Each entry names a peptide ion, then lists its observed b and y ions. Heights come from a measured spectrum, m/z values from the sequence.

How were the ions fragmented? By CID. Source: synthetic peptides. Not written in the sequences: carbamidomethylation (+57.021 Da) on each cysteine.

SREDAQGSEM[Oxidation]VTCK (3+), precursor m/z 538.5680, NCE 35
244.140 <2> <b2>
280.127 <6> <b5++>
307.143 <34> <y2>
327.651 <15> <y5++>
344.156 <34> <b6++>
373.183 <15> <b3>
392.172 <9> <y6++>
408.191 <100> <y3>
416.183 <17> <b8++>
435.688 <26> <y7++>
464.199 <40> <y8++>
480.704 <26> <b9++>
488.210 <13> <b4>
507.260 <40> <y4>
528.228 <19> <y9++>
554.222 <28> <b10++>
559.247 <30> <b5>
563.747 <4> <y10++>
603.756 <74> <b11++>
654.295 <96> <y5>
685.782 <4> <y12++>
687.306 <55> <b6>
734.296 <55> <b13++>
744.327 <19> <b7>
783.338 <30> <y6>
831.359 <9> <b8>
870.370 <13> <y7>
927.391 <32> <y8>
960.402 <4> <b9>

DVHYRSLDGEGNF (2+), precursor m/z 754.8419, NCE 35
352.162 <7> <b3>
493.738 <4> <b8++>
497.733 <2> <y9++>
523.215 <11> <y5>
586.770 <8> <b10++>
615.281 <15> <b11++>
638.242 <12> <y6>
647.794 <55> <y11++>
671.326 <18> <b5>
672.302 <100> <b12++>
697.328 <51> <y12++>
838.358 <6> <y8>
871.442 <12> <b7>
986.469 <29> <b8>
994.459 <8> <y9>
1043.490 <6> <b9>
1157.522 <10> <y10>
1172.533 <12> <b10>
1229.555 <2> <b11>

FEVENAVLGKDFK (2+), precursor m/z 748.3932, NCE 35
277.118 <28> <b2>
294.181 <50> <y2>
376.187 <10> <b3>
403.742 <2> <y7++>
409.208 <15> <y3>
496.282 <11> <y9++>
505.229 <10> <b4>
537.303 <10> <y4>
544.293 <7> <b10++>
560.803 <15> <y10++>
594.325 <55> <y5>
601.806 <13> <b11++>
610.338 <99> <y11++>
619.272 <14> <b5>
674.859 <21> <y12++>
675.340 <21> <b12++>
690.309 <31> <b6>
707.409 <67> <y6>
789.378 <10> <b7>
806.477 <42> <y7>
877.514 <31> <y8>
902.462 <21> <b8>
959.483 <5> <b9>
991.557 <59> <y9>
1087.578 <7> <b10>
1120.600 <32> <y10>
1202.605 <100> <b11>
1219.668 <24> <y11>
1348.711 <8> <y12>
1349.674 <20> <b12>

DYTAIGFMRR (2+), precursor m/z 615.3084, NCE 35
279.098 <2> <b2>
333.679 <2> <y5++>
380.145 <2> <b3>
390.221 <2> <y6++>
425.739 <3> <y7++>
451.182 <2> <b4>
462.261 <1> <y3>
476.263 <5> <y8++>
557.795 <100> <y9++>
564.266 <1> <b5>
666.350 <5> <y5>
779.435 <2> <y6>
850.472 <1> <y7>
1055.498 <7> <b9>

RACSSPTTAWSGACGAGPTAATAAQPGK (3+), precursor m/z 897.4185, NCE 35
301.187 <20> <y3>
429.246 <5> <y4>
500.283 <5> <y5>
506.775 <7> <y11++>
535.285 <3> <y12++>
559.756 <2> <b10++>
562.240 <3> <b5>
571.320 <5> <y6>
599.315 <3> <y14++>
603.272 <1> <b11++>
659.293 <1> <b6>
667.301 <4> <b13++>
672.367 <8> <y7>
679.330 <6> <y15++>
714.849 <2> <y16++>
743.405 <13> <y8>
747.317 <4> <b14++>
760.341 <2> <b7>
775.827 <4> <b15++>
786.875 <5> <y18++>
811.346 <29> <b16++>
814.442 <4> <y9>
839.857 <27> <b17++>
861.388 <8> <b8>
879.915 <11> <y19++>
888.383 <4> <b18++>
915.489 <2> <y10>
932.425 <7> <b9>
938.907 <7> <b19++>
965.957 <7> <y21++>
974.425 <7> <b20++>
1009.944 <12> <b21++>
1012.542 <23> <y11>
1060.468 <7> <b22++>
1065.008 <1> <y23++>
1069.564 <31> <y12>
1095.986 <12> <b23++>
1118.505 <6> <b10>
1131.505 <26> <b24++>
1140.601 <7> <y13>
1195.534 <100> <b25++>
1197.622 <12> <y14>
1205.537 <3> <b11>
1272.571 <3> <b27++>
1333.595 <2> <b13>
1357.653 <3> <y15>
1485.711 <1> <y17>
1493.626 <2> <b14>
1572.744 <1> <y18>
1621.685 <2> <b16>
1678.706 <2> <b17>

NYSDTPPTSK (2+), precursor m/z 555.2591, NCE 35
234.145 <2> <y2>
278.114 <32> <b2>
365.146 <5> <b3>
432.245 <2> <y4>
480.173 <7> <b4>
498.238 <9> <y9++>
529.298 <30> <y5>
581.220 <17> <b5>
630.346 <12> <y6>
745.373 <20> <y7>
832.405 <100> <y8>
876.373 <2> <b8>